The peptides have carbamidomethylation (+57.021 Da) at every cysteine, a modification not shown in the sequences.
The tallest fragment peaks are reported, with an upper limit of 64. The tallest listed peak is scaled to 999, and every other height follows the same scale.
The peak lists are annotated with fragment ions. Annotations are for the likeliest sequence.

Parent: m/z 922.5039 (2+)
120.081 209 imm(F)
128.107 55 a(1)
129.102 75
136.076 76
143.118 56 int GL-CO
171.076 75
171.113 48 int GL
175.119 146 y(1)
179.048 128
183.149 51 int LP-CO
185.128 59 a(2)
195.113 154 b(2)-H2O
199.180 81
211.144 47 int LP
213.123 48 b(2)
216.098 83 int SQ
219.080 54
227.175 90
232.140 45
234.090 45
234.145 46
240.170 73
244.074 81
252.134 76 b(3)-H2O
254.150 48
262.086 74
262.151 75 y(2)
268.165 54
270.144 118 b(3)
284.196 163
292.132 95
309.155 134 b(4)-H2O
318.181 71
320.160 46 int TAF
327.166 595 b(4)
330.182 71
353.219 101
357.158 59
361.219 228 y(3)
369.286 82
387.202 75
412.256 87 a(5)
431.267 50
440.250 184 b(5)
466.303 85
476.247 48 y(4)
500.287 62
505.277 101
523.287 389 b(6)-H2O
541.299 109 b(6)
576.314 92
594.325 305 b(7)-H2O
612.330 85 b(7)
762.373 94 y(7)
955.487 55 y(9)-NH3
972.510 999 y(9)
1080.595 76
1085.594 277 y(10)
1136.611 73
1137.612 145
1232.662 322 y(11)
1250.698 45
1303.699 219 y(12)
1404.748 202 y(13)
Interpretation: [+42.0106]-LGGGLTAFLPLSQADVSR [85%]; or something else [15%]
Molecular formula: C82H134N22O26
Theoretical neutral mass: 1842.9840 Da
Precursor mass error: +5.0 ppm
Explained intensity: 69%
Bond coverage: 13 of 17
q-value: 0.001
Neutral mass: 1842.993 Da
Order not fixed by the main ion series: L1-G2, P10-L11, S12-A14

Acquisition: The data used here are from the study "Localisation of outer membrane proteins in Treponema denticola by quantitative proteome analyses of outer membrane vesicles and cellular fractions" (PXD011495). Sample species: Treponema denticola ATCC 35405. The sample: strain: ATCC 35405. Protease: trypsin. The spectra were recorded on Q Exactive.